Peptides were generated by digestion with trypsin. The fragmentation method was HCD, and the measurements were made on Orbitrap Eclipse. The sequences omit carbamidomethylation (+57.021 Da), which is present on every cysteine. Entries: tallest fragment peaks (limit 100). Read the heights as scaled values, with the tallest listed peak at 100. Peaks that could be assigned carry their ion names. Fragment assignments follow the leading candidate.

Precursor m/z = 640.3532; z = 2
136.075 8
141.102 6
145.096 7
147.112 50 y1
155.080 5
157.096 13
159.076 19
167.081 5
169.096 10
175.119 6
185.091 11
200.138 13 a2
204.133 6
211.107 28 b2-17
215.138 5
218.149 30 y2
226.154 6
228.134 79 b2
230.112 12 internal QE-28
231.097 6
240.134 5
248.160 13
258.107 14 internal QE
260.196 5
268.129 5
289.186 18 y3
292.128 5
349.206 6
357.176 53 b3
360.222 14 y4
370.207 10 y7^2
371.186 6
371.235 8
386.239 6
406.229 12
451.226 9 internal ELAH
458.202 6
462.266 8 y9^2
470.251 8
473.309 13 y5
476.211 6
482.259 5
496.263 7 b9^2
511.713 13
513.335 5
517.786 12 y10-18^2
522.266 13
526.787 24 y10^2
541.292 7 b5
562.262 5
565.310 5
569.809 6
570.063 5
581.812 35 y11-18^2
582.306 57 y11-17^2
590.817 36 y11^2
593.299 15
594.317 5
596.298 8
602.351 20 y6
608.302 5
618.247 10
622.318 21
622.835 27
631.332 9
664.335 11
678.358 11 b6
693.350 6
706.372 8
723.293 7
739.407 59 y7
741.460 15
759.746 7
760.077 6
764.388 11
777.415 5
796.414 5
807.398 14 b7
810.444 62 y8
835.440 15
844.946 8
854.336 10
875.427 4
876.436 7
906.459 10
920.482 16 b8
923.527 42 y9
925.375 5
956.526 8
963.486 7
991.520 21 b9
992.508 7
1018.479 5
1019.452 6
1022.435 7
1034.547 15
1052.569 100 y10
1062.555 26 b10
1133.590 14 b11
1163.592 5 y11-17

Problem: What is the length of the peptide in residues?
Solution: A total of 12 residues.

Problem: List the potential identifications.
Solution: VQELAHELAAAK
Certainty: very high, 99%
Other contenders: n/a

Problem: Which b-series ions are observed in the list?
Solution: b2, b3, b5, b6, b7, b8, b9, b10 and b11.